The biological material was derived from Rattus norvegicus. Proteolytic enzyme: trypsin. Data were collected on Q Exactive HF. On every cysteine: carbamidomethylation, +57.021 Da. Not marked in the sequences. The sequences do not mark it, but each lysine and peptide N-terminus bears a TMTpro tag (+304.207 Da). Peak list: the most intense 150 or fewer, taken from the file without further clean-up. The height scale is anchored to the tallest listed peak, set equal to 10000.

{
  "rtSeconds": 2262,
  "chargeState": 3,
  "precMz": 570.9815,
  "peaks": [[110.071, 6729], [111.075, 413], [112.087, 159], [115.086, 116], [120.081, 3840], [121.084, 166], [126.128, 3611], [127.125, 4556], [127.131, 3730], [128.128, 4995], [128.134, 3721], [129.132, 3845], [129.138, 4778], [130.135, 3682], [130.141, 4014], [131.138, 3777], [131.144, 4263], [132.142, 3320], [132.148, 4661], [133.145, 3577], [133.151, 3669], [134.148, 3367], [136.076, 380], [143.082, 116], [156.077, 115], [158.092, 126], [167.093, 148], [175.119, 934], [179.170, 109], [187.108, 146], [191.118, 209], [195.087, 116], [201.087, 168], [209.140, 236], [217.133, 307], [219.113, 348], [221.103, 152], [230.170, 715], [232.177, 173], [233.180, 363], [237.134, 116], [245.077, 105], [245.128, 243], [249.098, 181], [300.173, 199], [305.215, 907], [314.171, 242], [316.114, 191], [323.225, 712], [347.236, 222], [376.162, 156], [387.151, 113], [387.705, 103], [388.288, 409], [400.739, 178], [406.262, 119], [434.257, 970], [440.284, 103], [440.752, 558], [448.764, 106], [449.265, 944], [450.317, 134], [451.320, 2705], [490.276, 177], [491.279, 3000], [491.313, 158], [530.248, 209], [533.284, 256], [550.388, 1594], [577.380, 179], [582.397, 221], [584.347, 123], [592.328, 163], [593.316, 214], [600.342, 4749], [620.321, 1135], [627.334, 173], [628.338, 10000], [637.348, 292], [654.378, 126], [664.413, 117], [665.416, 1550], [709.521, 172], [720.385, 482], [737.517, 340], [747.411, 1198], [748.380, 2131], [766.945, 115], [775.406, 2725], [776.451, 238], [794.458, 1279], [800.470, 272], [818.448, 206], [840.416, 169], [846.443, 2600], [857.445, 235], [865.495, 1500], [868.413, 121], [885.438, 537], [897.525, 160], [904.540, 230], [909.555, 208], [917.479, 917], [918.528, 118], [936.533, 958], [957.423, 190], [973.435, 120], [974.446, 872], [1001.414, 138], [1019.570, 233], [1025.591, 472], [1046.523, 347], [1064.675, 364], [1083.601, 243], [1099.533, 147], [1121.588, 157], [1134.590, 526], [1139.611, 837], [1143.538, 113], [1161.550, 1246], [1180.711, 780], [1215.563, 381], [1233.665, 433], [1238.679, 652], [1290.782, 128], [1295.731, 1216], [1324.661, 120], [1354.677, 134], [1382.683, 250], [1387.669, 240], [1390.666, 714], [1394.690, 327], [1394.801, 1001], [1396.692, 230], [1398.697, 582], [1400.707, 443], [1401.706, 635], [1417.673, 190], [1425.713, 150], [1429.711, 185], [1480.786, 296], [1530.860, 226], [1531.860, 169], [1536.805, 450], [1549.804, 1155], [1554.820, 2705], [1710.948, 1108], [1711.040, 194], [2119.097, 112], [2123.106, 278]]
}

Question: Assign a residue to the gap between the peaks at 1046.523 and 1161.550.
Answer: The distance between the peaks is 115.027, which fits the residue mass of aspartate (D), 115.027.

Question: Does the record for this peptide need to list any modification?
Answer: No, none.

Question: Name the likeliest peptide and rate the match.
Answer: EGHFAAEDVK
Certainty: high

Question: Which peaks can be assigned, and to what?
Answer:
451.320 → y1
550.388 → y2
665.416 → y3
794.458 → y4
865.495 → y5
936.533 → y6
1083.601 → y7
434.257 → b1
491.279 → b2
628.338 → b3
775.406 → b4
846.443 → b5
917.479 → b6
1046.523 → b7
1161.550 → b8
776.451 → y4-H2O
918.528 → y6-H2O
1143.538 → b8-H2O
406.262 → a1
600.342 → a3
747.411 → a4
818.448 → a5
115.086 → AA-CO internal
143.082 → AA internal
167.093 → GH-CO internal
191.118 → FA-CO internal
195.087 → GH internal
201.087 → AE internal
219.113 → FA internal
245.077 → ED internal
316.114 → AED internal
387.151 → AAED internal
110.071 → imm(H)
120.081 → imm(F)
305.215 → whole tag
126.128 → reporter
127.125 → reporter
127.131 → reporter
128.128 → reporter
128.134 → reporter
129.132 → reporter
129.138 → reporter
130.135 → reporter
130.141 → reporter
131.138 → reporter
131.144 → reporter
132.142 → reporter
132.148 → reporter
133.145 → reporter
133.151 → reporter
134.148 → reporter
111.075 → imm(H) iso1
121.084 → imm(F) iso1

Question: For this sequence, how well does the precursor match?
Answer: Theoretical m/z = 570.9817, thus error = -0.4 ppm.

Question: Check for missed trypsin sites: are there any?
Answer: No, none.

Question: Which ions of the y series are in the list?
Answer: y1, y2, y3, y4, y5, y6 and y7.